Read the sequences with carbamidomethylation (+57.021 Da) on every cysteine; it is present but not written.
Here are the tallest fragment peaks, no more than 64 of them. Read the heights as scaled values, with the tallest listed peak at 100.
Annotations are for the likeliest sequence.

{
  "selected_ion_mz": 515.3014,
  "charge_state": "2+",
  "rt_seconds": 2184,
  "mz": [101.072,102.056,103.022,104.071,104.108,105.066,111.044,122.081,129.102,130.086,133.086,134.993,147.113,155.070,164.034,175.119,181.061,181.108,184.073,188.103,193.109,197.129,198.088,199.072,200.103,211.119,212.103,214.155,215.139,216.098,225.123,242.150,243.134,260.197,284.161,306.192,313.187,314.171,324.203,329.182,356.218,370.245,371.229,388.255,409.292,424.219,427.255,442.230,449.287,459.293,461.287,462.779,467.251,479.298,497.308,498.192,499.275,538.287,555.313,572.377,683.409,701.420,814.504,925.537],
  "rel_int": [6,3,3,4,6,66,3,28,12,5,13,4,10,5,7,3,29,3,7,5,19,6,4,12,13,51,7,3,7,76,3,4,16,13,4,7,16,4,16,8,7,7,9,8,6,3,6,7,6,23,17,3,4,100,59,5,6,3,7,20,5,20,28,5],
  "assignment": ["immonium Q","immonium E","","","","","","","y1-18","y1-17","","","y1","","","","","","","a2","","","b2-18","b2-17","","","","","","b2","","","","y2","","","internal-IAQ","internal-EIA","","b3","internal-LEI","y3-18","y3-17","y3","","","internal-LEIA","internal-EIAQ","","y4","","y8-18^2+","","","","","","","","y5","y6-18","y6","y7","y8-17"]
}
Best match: SQLEIAQLK
Confidence: 0.99
Could also be: -
PTMs: none; Chemical formula: C45H80N12O15; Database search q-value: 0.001; Neutral mass: 1028.588 Da; Order not fixed by the main ion series: S1-Q2

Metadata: The origin of the sample is Macrostomum lignano. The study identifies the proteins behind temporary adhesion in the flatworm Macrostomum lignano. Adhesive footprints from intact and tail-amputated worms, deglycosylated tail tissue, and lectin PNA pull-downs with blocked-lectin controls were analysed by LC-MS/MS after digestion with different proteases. Sample details: strain: DV1. Protease: trypsin. Measured on Q Exactive (HCD).